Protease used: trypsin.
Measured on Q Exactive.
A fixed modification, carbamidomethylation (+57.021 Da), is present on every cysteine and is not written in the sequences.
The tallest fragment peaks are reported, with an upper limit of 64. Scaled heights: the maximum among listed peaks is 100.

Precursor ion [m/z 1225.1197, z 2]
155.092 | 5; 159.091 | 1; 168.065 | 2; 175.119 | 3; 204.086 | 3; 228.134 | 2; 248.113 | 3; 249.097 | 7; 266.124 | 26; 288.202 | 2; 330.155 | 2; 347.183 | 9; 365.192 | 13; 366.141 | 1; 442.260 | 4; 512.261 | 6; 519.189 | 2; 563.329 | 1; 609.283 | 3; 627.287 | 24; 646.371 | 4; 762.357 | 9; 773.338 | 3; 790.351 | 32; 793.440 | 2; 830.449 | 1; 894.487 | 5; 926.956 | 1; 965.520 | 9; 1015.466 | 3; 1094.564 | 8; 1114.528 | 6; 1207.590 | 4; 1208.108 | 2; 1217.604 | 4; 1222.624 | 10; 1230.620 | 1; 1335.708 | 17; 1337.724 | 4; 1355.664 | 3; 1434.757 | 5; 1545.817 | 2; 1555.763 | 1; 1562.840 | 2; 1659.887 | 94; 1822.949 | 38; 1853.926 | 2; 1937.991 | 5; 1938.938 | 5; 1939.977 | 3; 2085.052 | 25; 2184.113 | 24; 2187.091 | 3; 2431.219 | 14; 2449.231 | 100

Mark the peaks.
175.12 y1 | 228.13 int QV | 248.11 b2-H2O | 249.10 b2-NH3 | 266.12 b2 | 288.20 y2 | 347.18 b3-H2O | 365.19 b3 | 512.26 b4 | 609.28 b5-H2O | 627.29 b5 | 646.37 y5 | 762.36 a6 | 790.35 b6 | 793.44 y6 | 830.45 y14 2+ | 894.49 y7 | 965.52 y8 | 1015.47 b8 | 1094.56 y9 | 1114.53 b9 | 1222.62 y10 | 1335.71 y11 | 1355.66 b11 | 1545.82 y13-NH3 | 1555.76 b13 | 1562.84 y13 | 1659.89 y14 | 1822.95 y15 | 1937.99 y16 | 2085.05 y17 | 2184.11 y18 | 2449.23 precursor

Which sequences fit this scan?
HQVFDYPQVLQEATFCVVLR - high